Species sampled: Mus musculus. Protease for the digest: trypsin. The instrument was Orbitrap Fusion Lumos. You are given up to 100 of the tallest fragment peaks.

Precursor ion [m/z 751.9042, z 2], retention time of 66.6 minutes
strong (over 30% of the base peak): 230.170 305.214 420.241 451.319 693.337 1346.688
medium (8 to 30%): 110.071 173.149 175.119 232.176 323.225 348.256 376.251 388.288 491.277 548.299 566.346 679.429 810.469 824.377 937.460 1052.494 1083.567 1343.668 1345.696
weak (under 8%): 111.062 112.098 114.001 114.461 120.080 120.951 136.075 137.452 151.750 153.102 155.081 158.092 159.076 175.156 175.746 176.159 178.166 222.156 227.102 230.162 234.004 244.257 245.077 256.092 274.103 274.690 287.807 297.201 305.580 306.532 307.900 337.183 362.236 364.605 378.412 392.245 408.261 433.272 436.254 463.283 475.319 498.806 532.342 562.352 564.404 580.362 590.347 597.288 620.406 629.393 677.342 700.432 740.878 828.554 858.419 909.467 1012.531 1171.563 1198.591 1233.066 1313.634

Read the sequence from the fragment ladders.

The precursor, m/z 751.9042 with charge state 2+, has neutral mass 1501.794 Da.

The y series is read from the C-terminus and starts from water plus a proton (19.018):
y1 451.319: +432.301 = K(+304.21)
y2 566.346: +115.027 = D
y3 679.429: +113.083 = L/I
y4 810.469: +131.040 = M
y6 1012.531: +202.062 = possibly A + M, or D + S
y7 1083.567: +71.036 = A
From the end of the y ladder to the whole peptide (MH+): 419.23 = a gap consistent with D, after taking off the terminal +304.21

b series, read from the N-terminus, beginning at a proton (1.007):
b1 420.241: +419.234 = a gap consistent with D, after taking off the terminal +304.21
b2 491.277: +71.036 = A
b4 693.337: +202.060 = possibly A + M, or D + S
b5 824.377: +131.040 = M
b6 937.460: +113.083 = L/I
b7 1052.494: +115.034 = D
Beyond the last b ion, up to the whole peptide (MH+, less water): 432.30 = K(+304.21)

Together the steps give <gap 419.234>A<gap 202.060>MLDK(tmtpro), with each open stretch written as its mass. I and L are not distinguished.

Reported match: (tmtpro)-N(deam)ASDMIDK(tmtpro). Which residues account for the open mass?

Gap 419.234 -> (tmtpro)-N(deam) (419.234)
Gap 202.060 -> SD (202.059)
The peptide's calculated mass is 1501.794 Da.

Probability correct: 0.99
Fragment annotation:
m/z 451.319: y1 +K(tmtpro)
m/z 566.346: y2 +D
m/z 679.429: y3 +I
m/z 810.469: y4 +M
m/z 1012.531: y6 +SD
m/z 1083.567: y7 +A
m/z 420.241: b1 +(tmtpro)-N(deam)
m/z 491.277: b2 +A
m/z 693.337: b4 +SD
m/z 824.377: b5 +M
m/z 937.460: b6 +I
m/z 1052.494: b7 +D
m/z 392.245: a1
m/z 463.283: a2
m/z 909.467: a6
m/z 256.092: internal ASD-H2O
m/z 274.103: internal ASD
m/z 305.214: whole tag